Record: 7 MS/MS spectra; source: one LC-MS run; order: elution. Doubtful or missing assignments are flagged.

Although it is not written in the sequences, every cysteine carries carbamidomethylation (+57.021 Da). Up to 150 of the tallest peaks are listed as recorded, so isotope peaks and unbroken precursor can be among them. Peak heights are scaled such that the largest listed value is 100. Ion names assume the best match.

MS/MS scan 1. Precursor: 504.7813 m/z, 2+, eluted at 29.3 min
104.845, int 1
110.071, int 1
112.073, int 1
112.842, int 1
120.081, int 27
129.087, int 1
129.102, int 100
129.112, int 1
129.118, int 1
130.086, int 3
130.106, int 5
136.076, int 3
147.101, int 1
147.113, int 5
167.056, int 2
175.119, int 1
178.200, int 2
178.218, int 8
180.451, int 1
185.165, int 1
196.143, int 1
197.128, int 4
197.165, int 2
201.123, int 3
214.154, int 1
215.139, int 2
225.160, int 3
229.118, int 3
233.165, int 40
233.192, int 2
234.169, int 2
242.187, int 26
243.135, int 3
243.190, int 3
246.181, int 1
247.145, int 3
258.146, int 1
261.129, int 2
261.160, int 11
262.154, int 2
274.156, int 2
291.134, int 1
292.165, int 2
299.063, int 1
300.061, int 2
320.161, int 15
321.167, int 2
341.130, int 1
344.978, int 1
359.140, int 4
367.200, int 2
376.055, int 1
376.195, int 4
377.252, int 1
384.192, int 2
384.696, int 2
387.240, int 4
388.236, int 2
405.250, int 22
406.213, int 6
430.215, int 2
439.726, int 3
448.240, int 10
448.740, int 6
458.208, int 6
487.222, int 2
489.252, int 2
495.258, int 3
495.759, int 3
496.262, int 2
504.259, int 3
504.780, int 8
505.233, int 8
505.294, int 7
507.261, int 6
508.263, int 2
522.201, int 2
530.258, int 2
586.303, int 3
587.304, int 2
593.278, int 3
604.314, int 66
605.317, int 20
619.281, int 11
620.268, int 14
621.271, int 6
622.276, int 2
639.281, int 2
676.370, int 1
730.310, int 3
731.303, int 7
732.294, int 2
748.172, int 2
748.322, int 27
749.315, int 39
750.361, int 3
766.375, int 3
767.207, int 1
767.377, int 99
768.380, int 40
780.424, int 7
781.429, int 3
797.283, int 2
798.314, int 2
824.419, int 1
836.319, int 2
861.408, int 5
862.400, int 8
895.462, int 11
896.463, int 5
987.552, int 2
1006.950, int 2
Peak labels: y1-H2O = 129.102, y1-NH3 = 130.086, imm(Y) = 136.076, y1 = 147.113, b2-NH3 = 225.160, b2 = 242.187, b2 iso1 = 243.190, y2 = 246.181, int. PTC-H2O = 341.130, int. PTC = 359.140, a3 = 377.252, y6 2+ = 384.192, y6 2+ iso1 = 384.696, b3-H2O = 387.240, b3 = 405.250, y3 = 406.213, y7-NH3 2+ = 439.726, y7 2+ = 448.240, y7 2+ iso1 = 448.740, int. PTCV = 458.208, y4-H2O = 489.252, precursor 2+ = 504.780, y4 = 507.261, y4 iso1 = 508.263, int. YPTC = 522.201, y5-H2O = 586.303, y5-H2O iso1 = 587.304, y5 = 604.314, y5 iso1 = 605.317, y6 = 767.377, y6 iso1 = 768.380
Top hit: LKYPTCVK
Estimated confidence: 0.99
Measured neutral mass: 1007.548 Da; Order not shown by the fragments: none

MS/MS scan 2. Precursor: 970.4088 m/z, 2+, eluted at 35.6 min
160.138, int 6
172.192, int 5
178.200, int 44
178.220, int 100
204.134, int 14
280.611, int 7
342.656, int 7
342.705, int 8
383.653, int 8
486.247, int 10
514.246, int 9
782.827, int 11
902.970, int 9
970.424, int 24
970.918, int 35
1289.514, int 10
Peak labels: y2 = 204.134, a5 = 486.247, b5 = 514.246, y11 = 1289.514
Top hit: GTFAHHDFSAEYEEDGK
Estimated confidence: 0.60
Not ruled out: other (0.40)
Measured neutral mass: 1938.803 Da

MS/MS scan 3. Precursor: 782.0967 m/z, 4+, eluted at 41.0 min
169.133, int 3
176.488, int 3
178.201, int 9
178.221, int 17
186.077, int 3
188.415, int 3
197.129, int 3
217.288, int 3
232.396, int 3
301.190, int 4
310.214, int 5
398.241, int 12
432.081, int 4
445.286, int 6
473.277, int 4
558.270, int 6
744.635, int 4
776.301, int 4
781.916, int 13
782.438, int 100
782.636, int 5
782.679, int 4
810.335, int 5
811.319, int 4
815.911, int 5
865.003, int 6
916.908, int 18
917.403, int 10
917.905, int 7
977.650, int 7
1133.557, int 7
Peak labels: y3 = 301.190, y4 = 398.241, y5 = 558.270, y14-NH3 2+ = 810.335, y16 2+ = 916.908, y16 2+ iso1 = 917.403, y16 2+ iso2 = 917.905, b10 = 1133.557
Top hit: VTCQHPEPLACPVQCVEGCHAHCPPGK
Estimated confidence: 0.60
Not ruled out: other (0.40)
Measured neutral mass: 3124.358 Da

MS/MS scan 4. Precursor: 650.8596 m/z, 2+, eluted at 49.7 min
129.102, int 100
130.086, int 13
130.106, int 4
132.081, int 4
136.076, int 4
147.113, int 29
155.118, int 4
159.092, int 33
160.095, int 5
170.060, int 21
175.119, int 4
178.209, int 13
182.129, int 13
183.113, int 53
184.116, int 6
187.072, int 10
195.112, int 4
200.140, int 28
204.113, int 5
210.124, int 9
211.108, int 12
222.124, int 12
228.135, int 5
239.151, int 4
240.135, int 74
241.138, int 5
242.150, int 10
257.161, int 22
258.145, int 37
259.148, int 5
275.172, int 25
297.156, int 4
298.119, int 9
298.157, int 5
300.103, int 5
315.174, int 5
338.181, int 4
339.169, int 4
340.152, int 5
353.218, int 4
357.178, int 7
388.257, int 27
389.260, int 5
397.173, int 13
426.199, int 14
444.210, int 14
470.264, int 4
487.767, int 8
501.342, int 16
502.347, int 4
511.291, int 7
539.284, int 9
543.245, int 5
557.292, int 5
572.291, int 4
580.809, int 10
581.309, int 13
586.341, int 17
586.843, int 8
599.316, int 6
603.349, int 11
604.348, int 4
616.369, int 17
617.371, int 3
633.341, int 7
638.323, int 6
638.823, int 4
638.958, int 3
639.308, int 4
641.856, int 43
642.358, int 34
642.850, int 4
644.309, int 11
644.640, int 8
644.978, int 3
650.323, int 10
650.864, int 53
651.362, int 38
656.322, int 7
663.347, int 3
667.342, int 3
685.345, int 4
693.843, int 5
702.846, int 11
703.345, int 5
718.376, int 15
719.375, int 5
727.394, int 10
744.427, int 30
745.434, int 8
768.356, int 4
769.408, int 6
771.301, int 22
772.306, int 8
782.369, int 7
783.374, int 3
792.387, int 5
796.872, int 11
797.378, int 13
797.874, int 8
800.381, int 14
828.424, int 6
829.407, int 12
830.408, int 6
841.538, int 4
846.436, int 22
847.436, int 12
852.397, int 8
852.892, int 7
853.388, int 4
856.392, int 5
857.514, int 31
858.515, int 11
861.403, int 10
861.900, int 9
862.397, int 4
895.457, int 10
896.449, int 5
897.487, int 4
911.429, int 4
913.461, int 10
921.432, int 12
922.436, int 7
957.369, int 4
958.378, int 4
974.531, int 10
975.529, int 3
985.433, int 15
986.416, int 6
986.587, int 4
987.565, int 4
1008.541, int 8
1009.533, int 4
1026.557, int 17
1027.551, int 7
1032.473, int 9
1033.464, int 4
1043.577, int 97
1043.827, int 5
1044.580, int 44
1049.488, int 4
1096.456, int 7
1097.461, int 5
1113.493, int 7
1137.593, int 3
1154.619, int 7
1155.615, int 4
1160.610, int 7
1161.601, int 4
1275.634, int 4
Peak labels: y1-H2O = 129.102, y1-NH3 = 130.086, y1-H2O iso1 = 130.106, y1 = 147.113, int. GE = 187.072, b2-H2O = 240.135, b2-H2O iso1 = 241.138, int. IQ = 242.150, y2-H2O = 257.161, b2 = 258.145, b2 iso1 = 259.148, y2 = 275.172, b3-H2O = 297.156, y3 = 388.257, y3 iso1 = 389.260, b4-H2O = 426.199, b4 = 444.210, int. IQDI = 470.264, y4 = 501.342, y4 iso1 = 502.347, b5-H2O = 539.284, b5 = 557.292, y10 2+ = 586.341, y10 2+ iso1 = 586.843, y5 = 616.369, y5 iso1 = 617.371, precursor-H2O 2+ = 641.856, precursor-H2O 2+ iso1 = 642.358, precursor 2+ = 650.864, precursor 2+ iso1 = 651.362, b6-H2O = 667.342, y6-NH3 = 727.394, y6 = 744.427, y6 iso1 = 745.434, b7-H2O = 782.369, b7-H2O iso1 = 783.374, b7 = 800.381, y7 = 857.514, y7 iso1 = 858.515, b8-H2O = 895.457, b8 = 913.461, b9-H2O = 1008.541, b9 = 1026.557, y9 = 1043.577, y9 iso1 = 1044.580, b10-NH3 = 1137.593, b10 = 1154.619, b10 iso1 = 1155.615
Top hit: EKGEIQDILQK
Estimated confidence: 0.99
Measured neutral mass: 1299.705 Da; Order not shown by the fragments: G3-E4
Likely co-fragmented peptide: QVEGMEDWKQDSQLQK, 3+, precursor 650.31. Ions: b2 = 228.135, b3 = 357.178, y5 = 603.349, y6 = 718.376, y7 = 846.436, y8 = 974.531, y9 = 1160.610, y10 = 1275.634

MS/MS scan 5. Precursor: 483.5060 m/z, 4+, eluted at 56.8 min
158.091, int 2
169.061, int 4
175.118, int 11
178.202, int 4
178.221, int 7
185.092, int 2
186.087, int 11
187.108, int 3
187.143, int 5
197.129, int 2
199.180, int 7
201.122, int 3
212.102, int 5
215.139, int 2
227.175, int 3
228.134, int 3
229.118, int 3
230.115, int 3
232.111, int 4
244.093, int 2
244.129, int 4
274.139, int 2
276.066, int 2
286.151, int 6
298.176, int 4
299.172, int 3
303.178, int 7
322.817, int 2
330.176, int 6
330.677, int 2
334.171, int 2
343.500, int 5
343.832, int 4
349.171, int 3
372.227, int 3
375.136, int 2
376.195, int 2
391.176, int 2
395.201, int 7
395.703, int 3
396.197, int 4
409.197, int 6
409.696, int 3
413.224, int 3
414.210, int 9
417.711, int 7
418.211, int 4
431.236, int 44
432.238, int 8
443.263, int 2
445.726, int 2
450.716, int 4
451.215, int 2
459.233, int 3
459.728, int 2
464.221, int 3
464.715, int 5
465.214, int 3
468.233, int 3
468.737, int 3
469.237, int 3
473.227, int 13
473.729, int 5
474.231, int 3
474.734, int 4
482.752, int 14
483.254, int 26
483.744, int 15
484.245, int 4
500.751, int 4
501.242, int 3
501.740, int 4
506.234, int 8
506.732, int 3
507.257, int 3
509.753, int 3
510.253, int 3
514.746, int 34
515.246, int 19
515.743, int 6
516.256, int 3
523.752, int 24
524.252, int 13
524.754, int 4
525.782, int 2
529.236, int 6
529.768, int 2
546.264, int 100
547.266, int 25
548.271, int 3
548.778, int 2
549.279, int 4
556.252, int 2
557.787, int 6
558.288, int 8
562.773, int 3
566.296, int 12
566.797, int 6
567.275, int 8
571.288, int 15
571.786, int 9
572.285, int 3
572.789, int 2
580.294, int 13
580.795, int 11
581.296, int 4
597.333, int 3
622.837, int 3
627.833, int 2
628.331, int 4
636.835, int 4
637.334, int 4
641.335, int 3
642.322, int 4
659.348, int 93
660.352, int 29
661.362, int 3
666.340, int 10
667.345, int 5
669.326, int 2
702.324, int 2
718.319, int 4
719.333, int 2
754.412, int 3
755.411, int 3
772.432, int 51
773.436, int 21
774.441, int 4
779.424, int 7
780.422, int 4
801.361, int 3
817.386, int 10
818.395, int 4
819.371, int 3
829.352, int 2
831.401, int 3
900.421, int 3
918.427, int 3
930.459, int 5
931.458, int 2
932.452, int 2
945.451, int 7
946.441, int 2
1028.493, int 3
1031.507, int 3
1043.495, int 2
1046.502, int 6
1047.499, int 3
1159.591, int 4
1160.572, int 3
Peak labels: y1-NH3 = 158.091, y1 = 175.118, int. TL-CO = 187.143, int. TL-H2O = 197.129, int. LL-CO = 199.180, int. LD-CO = 201.122, int. QT-H2O = 212.102, int. TL = 215.139, int. LL = 227.175, int. VQ = 228.134, int. LD = 229.118, int. QT = 230.115, int. DQ = 244.093, b2 = 244.129, int. DC = 276.066, y2-NH3 = 286.151, y2 = 303.178, y5 2+ = 330.176, y5 2+ iso1 = 330.677, b3 = 372.227, int. DCV = 375.136, b7 2+ = 409.197, b7 2+ iso1 = 409.696, y3-H2O = 413.224, y3-NH3 = 414.210, y3 = 431.236, y3 iso1 = 432.238, b4 = 443.263, b8-H2O 2+ = 464.221, b8-NH3 2+ = 464.715, b8-NH3 2+ iso1 = 465.214, b8 2+ = 473.227, b8 2+ iso1 = 473.729, b8 2+ iso2 = 474.231, b9-H2O 2+ = 514.746, b9-H2O 2+ iso1 = 515.246, b9-H2O 2+ iso2 = 515.743, b9 2+ = 523.752, b9 2+ iso1 = 524.252, b9 2+ iso2 = 524.754, y4-NH3 = 529.236, y4 = 546.264, y4 iso1 = 547.266, y4 iso2 = 548.271, b5 = 558.288, b10-H2O 2+ = 571.288, b10-H2O 2+ iso1 = 571.786, b10-H2O 2+ iso2 = 572.285, b10-H2O 2+ iso3 = 572.789, b10 2+ = 580.294, b10 2+ iso1 = 580.795, b10 2+ iso2 = 581.296, b11-H2O 2+ = 627.833, b11 2+ = 636.835, b11 2+ iso1 = 637.334, y5-H2O = 641.335, y5-NH3 = 642.322, y5 = 659.348, y5 iso1 = 660.352, b6 = 718.319, y6 = 772.432, y6 iso1 = 773.436, y6 iso2 = 774.441, b7 = 817.386, b7 iso1 = 818.395, b8 = 945.451, b9-H2O = 1028.493, b9 = 1046.502, b9 iso1 = 1047.499
Top hit: KDKADCVQTLLLDQQR
Estimated confidence: 0.99
Measured neutral mass: 1929.995 Da; Order not shown by the fragments: K1-D2

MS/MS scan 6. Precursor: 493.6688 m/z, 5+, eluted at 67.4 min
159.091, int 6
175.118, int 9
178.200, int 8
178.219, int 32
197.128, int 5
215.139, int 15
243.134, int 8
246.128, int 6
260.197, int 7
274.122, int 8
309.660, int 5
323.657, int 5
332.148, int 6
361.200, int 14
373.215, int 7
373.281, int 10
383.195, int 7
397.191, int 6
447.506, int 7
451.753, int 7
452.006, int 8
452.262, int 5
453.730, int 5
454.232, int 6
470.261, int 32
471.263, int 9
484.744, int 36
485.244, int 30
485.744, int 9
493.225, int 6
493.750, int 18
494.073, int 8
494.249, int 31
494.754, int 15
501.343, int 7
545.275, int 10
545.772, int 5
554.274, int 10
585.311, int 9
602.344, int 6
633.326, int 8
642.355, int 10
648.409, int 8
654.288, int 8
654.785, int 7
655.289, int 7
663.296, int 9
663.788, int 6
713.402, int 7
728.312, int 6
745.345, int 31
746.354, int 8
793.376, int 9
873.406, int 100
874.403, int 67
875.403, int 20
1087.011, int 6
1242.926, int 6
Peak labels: imm(W) = 159.091, b5 2+ = 274.122, b6 2+ = 323.657, b3 = 332.148, b7 2+ = 397.191, b8 2+ = 453.730, b8 2+ iso1 = 454.232, y4 = 470.261, y4 iso1 = 471.263, y5 = 633.326, b7 = 793.376
Top hit: HGHQSVFLIKGDKVWVYPPEK
Estimated confidence: 0.90
Measured neutral mass: 2463.308 Da; Order not shown by the fragments: H1-H3, Q4-S5, I9-V16, P18-K21

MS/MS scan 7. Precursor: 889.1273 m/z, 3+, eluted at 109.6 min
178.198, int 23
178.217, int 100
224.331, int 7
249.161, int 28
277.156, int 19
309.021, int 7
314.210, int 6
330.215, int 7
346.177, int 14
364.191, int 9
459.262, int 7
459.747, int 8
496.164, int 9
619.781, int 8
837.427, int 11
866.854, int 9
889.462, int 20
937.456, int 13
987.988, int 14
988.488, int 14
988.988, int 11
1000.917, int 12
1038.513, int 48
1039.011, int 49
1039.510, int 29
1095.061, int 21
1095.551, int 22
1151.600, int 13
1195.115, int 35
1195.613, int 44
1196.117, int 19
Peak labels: a2 = 249.161, b2 = 277.156, int. LSL = 314.210, b3-H2O = 346.177, b3 = 364.191, b4-H2O = 459.262, y16 2+ = 937.456, y17 2+ = 987.988, y17 2+ iso1 = 988.488, y17 2+ iso2 = 988.988, y18 2+ = 1038.513, y18 2+ iso1 = 1039.011, y18 2+ iso2 = 1039.510, y19 2+ = 1095.061, y20 2+ = 1151.600, y21 2+ = 1195.115, y21 2+ iso1 = 1195.613, y21 2+ iso2 = 1196.117
Top hit: YLSLLTTLSNRVCSQYAAYGEKK
Estimated confidence: 0.90
Measured neutral mass: 2664.360 Da; Order not shown by the fragments: Y1-L2, L8-K23

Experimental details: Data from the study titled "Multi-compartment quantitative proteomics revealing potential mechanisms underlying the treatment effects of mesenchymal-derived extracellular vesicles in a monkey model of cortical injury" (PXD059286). The sample was prepared from Macaca mulatta. Conditions of this sample: material: depleted plasma; health: cortical injury of primary motor cortex; time: 14 days after injury (before second infusion). Digestion of the proteins employed trypsin. Which instrument and fragmentation? Orbitrap Fusion Lumos and HCD.